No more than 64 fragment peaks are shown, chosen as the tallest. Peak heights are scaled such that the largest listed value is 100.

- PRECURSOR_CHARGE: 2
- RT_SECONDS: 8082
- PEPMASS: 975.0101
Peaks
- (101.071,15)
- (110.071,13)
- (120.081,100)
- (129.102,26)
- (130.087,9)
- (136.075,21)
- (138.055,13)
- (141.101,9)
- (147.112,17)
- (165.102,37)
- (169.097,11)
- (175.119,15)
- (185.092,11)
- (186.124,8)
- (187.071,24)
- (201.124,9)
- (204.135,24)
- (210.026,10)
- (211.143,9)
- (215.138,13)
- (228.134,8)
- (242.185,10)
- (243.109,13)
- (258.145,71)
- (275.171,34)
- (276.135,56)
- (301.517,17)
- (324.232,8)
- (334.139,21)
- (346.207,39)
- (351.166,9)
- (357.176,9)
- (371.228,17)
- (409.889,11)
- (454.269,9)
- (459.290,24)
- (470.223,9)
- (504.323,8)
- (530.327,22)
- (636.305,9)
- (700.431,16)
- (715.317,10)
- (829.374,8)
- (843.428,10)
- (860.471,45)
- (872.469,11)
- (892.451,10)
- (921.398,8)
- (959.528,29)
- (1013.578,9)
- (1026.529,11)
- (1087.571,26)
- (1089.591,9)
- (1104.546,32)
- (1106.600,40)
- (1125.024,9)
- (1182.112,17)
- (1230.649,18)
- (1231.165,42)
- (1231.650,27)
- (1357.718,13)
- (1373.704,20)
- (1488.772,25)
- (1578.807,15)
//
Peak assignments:
| m/z | ion |
|---|---|
| 147.112 | y1 |
| 204.135 | y2 |
| 275.171 | y3 |
| 346.207 | y4 |
| 459.290 | y5 |
| 530.327 | y6 |
| 700.431 | y8 |
| 860.471 | y9 |
| 959.528 | y10 |
| 1106.600 | y11 |
| 1578.807 | y15 |
| 258.145 | b3 |
| 371.228 | b4 |
| 843.428 | b8 |
| 129.102 | y1-H2O |
| 130.087 | y1-NH3 |
| 186.124 | y2-H2O |
| 1089.591 | y11-NH3 |
| 454.269 | b5-H2O |
| 215.138 | internal IT |
| 243.109 | internal NQ |
| 276.135 | internal QF |
| 101.071 | imm. Q |
| 120.081 | imm. F |
Putative IDs:
- SGIITENQFVC[Carbamidomethyl]GLALAAGK - near certain
Modified residues: carbamidomethylation on C11
Molecular formula: C85H141N23O27S
Theoretical neutral mass: 1948.0088 Da
Precursor mass error: -1.6 ppm
From protein: EF-hand domain-containing protein (DPMN_181671, A0A9D4I4M4)
Location: 290-308
Neutral mass: 1948.006 Da
Stretches of unproven order: S1-I3, T5-Q8, G12-L13

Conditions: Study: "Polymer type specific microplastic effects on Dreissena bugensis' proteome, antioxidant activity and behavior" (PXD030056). Species of origin: Dreissena rostriformis bugensis. Experimental condition: material: digestive gland. The protein sample was treated with trypsin for digestion. Recorded on Q Exactive HF-X.